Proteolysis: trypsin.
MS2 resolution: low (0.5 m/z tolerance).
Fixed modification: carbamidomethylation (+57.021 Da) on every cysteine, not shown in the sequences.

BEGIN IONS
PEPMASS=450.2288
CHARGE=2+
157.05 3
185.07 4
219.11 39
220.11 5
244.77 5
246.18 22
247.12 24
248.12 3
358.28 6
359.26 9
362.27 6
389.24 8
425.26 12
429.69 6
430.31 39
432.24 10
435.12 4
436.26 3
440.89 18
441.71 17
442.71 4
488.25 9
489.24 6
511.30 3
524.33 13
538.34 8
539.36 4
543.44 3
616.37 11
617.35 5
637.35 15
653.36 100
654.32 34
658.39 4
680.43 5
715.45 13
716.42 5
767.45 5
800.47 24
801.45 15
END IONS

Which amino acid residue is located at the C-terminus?
Lysine, i.e. K.

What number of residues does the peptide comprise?
7 residues in total.

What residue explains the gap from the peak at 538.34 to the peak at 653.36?
The separation is 115.02, consistent with aspartate (D) at residue mass 115.03.

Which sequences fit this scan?
VFDYLDK
Certainty: probable

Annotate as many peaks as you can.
{"y5": 653.36, "a2": 219.11, "y5 isotope": 654.32, "y6": 800.47, "b2": 247.12, "y6 isotope": 801.45, "y4": 538.34, "y3-NH3": 358.28, "b3": 362.27}

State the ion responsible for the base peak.
The peak at m/z 653.36 is assigned to y5, which represents the last 5 residues (DYLDK), charge 1+.